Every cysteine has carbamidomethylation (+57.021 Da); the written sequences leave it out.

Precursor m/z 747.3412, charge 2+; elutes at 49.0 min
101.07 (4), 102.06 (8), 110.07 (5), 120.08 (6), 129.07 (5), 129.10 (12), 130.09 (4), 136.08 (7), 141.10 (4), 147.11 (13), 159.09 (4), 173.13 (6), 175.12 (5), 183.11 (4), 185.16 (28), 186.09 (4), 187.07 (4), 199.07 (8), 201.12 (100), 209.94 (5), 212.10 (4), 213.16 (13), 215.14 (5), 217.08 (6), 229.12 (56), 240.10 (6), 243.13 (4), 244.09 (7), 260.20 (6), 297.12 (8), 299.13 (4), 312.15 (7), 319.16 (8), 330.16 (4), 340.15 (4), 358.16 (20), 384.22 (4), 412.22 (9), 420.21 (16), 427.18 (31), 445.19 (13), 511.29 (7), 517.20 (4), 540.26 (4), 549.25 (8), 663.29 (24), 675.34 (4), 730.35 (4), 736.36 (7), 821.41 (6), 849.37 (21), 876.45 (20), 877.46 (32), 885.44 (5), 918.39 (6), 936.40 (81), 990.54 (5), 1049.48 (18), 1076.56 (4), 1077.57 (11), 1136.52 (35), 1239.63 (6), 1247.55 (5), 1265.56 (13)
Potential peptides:
  DLESISWNETGDK (99%)
Calculated monoisotopic mass: 1492.6682 Da; Precursor mass error: -0.2 ppm; Cleavages seen: 10 of 12; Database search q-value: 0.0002; Observed mass: 1492.668 Da; Cleavage: one end was not made by the enzyme
Interpreted peaks: 201.12 [a2] | 936.40 [y8] | 229.12 [b2] | 1136.52 [y10] | 427.18 [b4-H2O] | 663.29 [y6] | 849.37 [y7] | 358.16 [b3] | 1049.48 [y9] | 420.21 [y4] | 445.19 [b4] | 147.11 [y1] | 1265.56 [y11] | 129.10 [y1-H2O] | 102.06 [imm E] | 549.25 [y5] | 319.16 [y3] | 199.07 [int(ES-H2O)] | 244.09 [int(NE)] | 217.08 [int(ES)] | 918.39 [y8-H2O] | 215.14 [int(LE-CO)] | 1247.55 [y11-H2O] | 130.09 [y1-NH3] | 159.09 [imm W] | 540.26 [b5-H2O] | 517.20 [int(SWNE)] | 330.16 [a3] | 243.13 [int(LE)] | 340.15 [b3-H2O]

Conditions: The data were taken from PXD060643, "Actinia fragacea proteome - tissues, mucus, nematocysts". The biological source of the sample is Actinia fragacea. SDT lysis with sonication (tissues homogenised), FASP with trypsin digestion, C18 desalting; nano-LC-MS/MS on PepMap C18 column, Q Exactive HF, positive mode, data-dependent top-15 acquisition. The sample: extract: SDT buffer protein extract, trypsin digest. Digestion of the proteins employed trypsin. Note that the instrument was Q Exactive HF.